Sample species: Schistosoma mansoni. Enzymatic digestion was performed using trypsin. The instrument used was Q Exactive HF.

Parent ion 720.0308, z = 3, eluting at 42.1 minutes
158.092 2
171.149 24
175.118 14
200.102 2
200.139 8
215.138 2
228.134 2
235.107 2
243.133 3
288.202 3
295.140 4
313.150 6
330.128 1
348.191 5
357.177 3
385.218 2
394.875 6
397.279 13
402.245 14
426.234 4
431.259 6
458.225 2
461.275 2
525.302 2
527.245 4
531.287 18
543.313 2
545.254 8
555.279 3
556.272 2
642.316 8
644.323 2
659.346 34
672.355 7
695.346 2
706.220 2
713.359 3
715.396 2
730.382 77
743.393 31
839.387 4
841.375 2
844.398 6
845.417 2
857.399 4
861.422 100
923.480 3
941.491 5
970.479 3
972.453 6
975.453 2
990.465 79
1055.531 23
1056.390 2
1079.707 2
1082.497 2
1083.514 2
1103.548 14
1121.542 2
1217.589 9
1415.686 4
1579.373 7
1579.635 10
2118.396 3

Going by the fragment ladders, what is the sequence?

The neutral mass calculated from the precursor m/z 720.0308 and charge 3+ is 2157.071 Da.

Starting from water plus a proton (19.018), the y series reads from the C-terminus:
y1 175.118: +156.100 = R
y2 288.202: +113.084 = L/I
y3 402.245: +114.043 = N
y4 531.287: +129.042 = E
y5 659.346: +128.059 = Q
y6 730.382: +71.036 = A
y7 861.422: +131.040 = M
y8 990.465: +129.043 = E
y9 1103.548: +113.083 = L/I
y10 1217.589: +114.041 = N
y12 1415.686: +198.097 = a mass that would fit P + T
Intact peptide (MH+) less the final y ion: 742.39 = an unread stretch

b ions read from the N-terminal end; the starting point is a proton (1.007):
b? 543.313: +542.306 = an unread stretch
b? 672.355: +129.042 = E
b? 743.393: +71.038 = A
b? 941.491: +198.098 = a mass that would fit P + T
b? 1055.531: +114.040 = N

The steps fix [542.306]EA[198.098]NLEMAQENLR, where a mass stands for residues that they leave open. Read L as L or I.

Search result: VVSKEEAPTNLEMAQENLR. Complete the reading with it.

542.306 = VVSKE (calculated 542.306)
198.098 = PT (calculated 198.100)
Calculated mass 2157.074 Da; observed 2157.071 Da.

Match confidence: 99%
Ion assignments: 861.422: y7 | 990.465: y8 | 730.382: y6 | 659.346: y5 | 743.393: b7 | 171.149: a2 | 1055.531: b10 | 531.287: y4 | 402.245: y3 | 175.118: y1 | 1103.548: y9 | 1217.589: y10 | 642.316: y5-NH3 | 200.139: NL-CO internal | 672.355: b6 | 972.453: y8-H2O | 313.150: PTN internal | 844.398: y7-NH3 | 941.491: b9 | 1415.686: y12 | 295.140: PTN-H2O internal | 426.234: PTNL internal | 243.133: LE internal | 923.480: b9-H2O | 713.359: y6-NH3 | 357.177: y6-NH3 2+ | 555.279: PTNLE internal | 288.202: y2 | 228.134: NL internal | 215.138: LE-CO internal | 543.313: b5 | 200.102: AQ internal | 458.225: KEEA internal | 525.302: b5-H2O | 385.218: y3-NH3 | 158.092: y1-NH3 | 715.396: a7 | 330.128: EEA internal